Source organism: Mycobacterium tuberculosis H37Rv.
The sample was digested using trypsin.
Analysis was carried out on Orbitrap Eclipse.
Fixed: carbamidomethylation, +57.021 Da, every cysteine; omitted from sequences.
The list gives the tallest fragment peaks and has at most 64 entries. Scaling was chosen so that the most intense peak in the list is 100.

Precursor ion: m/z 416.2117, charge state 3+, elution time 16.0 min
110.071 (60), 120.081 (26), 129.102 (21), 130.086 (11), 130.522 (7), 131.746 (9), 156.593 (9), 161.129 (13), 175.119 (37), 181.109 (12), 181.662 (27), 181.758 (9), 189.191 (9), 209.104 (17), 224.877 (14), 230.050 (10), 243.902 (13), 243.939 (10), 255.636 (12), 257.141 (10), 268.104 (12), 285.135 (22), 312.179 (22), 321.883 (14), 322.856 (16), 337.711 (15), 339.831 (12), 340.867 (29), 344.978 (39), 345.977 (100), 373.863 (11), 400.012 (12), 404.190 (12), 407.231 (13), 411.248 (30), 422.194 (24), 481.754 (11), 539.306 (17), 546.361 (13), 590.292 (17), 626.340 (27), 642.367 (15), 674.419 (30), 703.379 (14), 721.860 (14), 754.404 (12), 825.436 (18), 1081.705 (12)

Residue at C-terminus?
R, that is, arginine.

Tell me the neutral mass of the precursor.
The expression (m/z − 1.00728) × 3 evaluates to 1245.613 Da.

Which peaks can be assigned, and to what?
175.119 is y1 +R, 312.179 is y2 +H, 156.593 is y2²⁺, 411.248 is y3 +V, 539.306 is y4 +Q, 626.340 is y5 +S, 754.404 is y6 +Q, 825.436 is y7 +A, 481.754 is y8²⁺ +H, 285.135 is b2 +FH, 422.194 is b3 +H, 257.141 is a2, 110.071 is H immonium, 120.081 is F immonium

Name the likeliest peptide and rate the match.
FHHAQSQVHR
Confidence in the match: confident, 99%

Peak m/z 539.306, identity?
m/z 539.306 = y4; the last 4 residues (QVHR), charge 1+.